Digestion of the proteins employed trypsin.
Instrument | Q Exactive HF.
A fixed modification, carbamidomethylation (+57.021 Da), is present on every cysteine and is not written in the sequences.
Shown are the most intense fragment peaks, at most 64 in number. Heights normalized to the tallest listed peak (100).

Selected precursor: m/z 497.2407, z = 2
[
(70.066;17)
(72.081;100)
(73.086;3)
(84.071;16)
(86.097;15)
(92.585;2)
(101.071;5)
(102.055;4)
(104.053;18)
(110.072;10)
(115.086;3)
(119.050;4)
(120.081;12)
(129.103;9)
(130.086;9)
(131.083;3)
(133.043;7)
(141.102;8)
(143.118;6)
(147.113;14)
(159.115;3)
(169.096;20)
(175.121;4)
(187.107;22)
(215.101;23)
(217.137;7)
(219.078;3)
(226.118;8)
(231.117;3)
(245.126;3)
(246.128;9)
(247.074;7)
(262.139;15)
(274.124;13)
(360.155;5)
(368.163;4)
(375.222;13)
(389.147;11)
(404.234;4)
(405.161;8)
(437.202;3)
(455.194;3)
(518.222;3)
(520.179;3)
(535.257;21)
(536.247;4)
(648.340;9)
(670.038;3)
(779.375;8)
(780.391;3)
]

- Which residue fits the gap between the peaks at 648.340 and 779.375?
  The residue matching the gap of 131.035 is methionine (M), residue mass 131.040.

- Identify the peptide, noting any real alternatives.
  * VDMLCLDK, secure

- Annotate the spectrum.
  imm V 72.08, b2 215.10, a2 187.11, y4 535.26, imm M 104.05, imm L/I 86.10, y2 262.14, y1 147.11, internal-LC 274.12, y3 375.22, internal-CLD 389.15, y1-H2O 129.10, internal-LC-CO 246.13, y5 648.34, y1-NH3 130.09, y6 779.38, internal-MLC 405.16, imm C(cam) 133.04, internal-DM 247.07, internal-DM-CO 219.08, y4-NH3 518.22, imm V M+1 73.09

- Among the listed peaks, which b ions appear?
  b2.

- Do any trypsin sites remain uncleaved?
  No.

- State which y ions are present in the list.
  y1, y2, y3, y4, y5 and y6.

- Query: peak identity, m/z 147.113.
  m/z 147.113 is due to y1, that is, the last residue (K), charge 1+.